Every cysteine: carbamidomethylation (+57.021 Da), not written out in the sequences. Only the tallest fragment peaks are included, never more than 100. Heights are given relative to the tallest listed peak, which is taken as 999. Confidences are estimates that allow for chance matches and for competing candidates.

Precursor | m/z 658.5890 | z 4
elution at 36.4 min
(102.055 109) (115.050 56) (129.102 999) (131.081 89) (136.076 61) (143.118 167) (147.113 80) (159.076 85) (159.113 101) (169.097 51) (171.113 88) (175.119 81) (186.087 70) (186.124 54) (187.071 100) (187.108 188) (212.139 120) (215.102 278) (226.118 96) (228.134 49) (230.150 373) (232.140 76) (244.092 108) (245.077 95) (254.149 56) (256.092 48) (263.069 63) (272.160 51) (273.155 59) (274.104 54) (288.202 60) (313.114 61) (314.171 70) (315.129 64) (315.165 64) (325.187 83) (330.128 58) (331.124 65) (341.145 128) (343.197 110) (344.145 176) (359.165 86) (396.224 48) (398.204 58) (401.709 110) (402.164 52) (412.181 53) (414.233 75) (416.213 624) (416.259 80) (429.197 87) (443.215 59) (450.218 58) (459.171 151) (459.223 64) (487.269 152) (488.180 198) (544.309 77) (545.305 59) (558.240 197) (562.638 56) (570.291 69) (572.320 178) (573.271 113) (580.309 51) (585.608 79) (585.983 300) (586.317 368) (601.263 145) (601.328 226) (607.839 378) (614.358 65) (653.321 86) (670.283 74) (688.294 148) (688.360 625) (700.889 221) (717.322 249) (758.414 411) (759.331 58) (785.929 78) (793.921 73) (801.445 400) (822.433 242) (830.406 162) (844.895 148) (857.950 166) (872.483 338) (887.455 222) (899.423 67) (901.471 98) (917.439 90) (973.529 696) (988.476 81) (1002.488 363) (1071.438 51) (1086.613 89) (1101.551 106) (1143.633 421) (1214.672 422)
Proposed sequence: TKPQDM[Oxidation]ISAGGESVAGITAISGKPGDK
Match probability: 99%
PTMs: oxidation on M6
Chemical formula: C110H187N31O41S
Theoretical neutral mass: 2630.3221 Da
Precursor error: +1.8 ppm
Matched intensity: 70%
Bonds covered: 20 of 26
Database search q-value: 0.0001
Fragment annotation:
102.055: imm E
115.050: internal GG
129.102: y1-H2O
131.081: internal SA-CO
143.118: internal VA-CO
147.113: y1
159.076: internal SA
159.113: internal SV-CO
169.097: internal SV-H2O
171.113: internal VA
186.087: internal AGG
186.124: internal GK
187.071: internal GE
187.108: internal SV
212.139: b2-H2O
226.118: internal PQ
228.134: b4(2+)
230.150: b2
244.092: internal QD
254.149: internal ISA-H2O
256.092: internal GES-H2O
263.069: internal DM[Oxidation]
272.160: internal ISA
273.155: internal SGK
274.104: internal GES
315.129: internal AGGE
315.165: internal SVAG
331.124: internal GGES
341.145: internal PQD
343.197: internal AGIT
359.165: b6(2+)
398.204: y4-H2O
416.213: y4
450.218: b8-H2O(2+)
459.223: b8(2+)
487.269: y10(2+)
488.180: internal PQDM[Oxidation]
544.309: y5
570.291: b5
572.320: y12(2+)
601.263: internal PQDM[Oxidation]I
601.328: y6
607.839: y13(2+)
653.321: b6-CH4SO
688.294: internal PQDM[Oxidation]IS
688.360: y7
700.889: y15(2+)
717.322: b6
793.921: y17(2+)
801.445: y8
822.433: y18(2+)
830.406: b7
857.950: y19(2+)
872.483: y9
899.423: b8-H2O
901.471: y20(2+)
917.439: b8
973.529: y10
988.476: b9
1086.613: y11
1143.633: y12
1214.672: y13

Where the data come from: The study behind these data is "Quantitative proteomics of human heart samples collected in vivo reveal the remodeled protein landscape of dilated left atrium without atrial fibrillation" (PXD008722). The biological source of the sample is Homo sapiens. Experimental condition: material: right atrium biopsy; clinical group: mitral valve regurgitation; fraction: 12. The protein sample was treated with trypsin for digestion. The mass spectrometer used was Q Exactive, with HCD as the fragmentation method.